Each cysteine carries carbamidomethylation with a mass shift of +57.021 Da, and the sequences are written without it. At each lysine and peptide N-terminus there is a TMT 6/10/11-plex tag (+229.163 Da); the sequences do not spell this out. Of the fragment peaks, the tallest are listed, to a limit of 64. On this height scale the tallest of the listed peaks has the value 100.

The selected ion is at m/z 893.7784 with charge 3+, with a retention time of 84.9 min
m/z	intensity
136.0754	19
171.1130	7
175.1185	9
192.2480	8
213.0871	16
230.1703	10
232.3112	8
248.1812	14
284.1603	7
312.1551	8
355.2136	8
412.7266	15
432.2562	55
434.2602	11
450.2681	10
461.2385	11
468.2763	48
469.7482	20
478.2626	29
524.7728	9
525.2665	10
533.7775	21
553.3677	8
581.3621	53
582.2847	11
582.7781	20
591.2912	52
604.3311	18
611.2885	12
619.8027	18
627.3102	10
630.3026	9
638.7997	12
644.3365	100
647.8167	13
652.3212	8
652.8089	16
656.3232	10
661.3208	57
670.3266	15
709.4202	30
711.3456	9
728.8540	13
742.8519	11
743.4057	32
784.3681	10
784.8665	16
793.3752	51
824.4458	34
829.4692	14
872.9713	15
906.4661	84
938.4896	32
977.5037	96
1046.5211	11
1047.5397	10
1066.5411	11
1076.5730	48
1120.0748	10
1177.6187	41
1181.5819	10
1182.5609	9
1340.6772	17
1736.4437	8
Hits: {"THIQDNQDGTYTVAYVPDVTGR": "99%"}
PTMs: only the fixed ones
Elemental formula: C113[13C]4H180N31[15N]O40
Monoisotopic mass: 2678.3139 Da
Mass error: -0.2 ppm
Intensity explained: 80%
Bond coverage: 17 of 21
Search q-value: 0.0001
Source protein: Calponin-homology (CH) domain-containing protein (FLNA, A0ABI7VSR4)
Taxon: Felis catus
Neutral mass: 2678.313 Da
Stretches of unproven order: T1-H2, P17-D18, V19-G21
Annotation:
ion	m/z
Y immonium	136.08
int. VA	171.11
y1	175.12
int. PD	213.09
tag ion	230.17
int. VPD	312.16
b4^2+	355.21
b5^2+	412.73
y4	432.26
b2-18	450.27
b6-17^2+	461.24
b2	468.28
b6^2+	469.75
b7-18^2+	524.77
b7-17^2+	525.27
b7^2+	533.78
a3	553.37
b3	581.36
b8-18^2+	582.28
b8-17^2+	582.78
b8^2+	591.29
b9-17^2+	611.29
b9^2+	619.80
y6-17	627.31
y6	644.34
b10-18^2+	661.32
b10^2+	670.33
b4	709.42
b11-18^2+	742.85
y7	743.41
b12-18^2+	793.38
b5	824.45
y8	906.47
b6	938.49
y9	977.50
b7	1066.54
y10	1076.57
y11	1177.62
b8	1181.58
y12	1340.68

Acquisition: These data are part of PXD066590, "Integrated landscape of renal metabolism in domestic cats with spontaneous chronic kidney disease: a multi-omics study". Biological source: Felis catus. Sample details: material: kidney medulla. The digestion used trypsin. For these measurements the instrument was Orbitrap Fusion Lumos.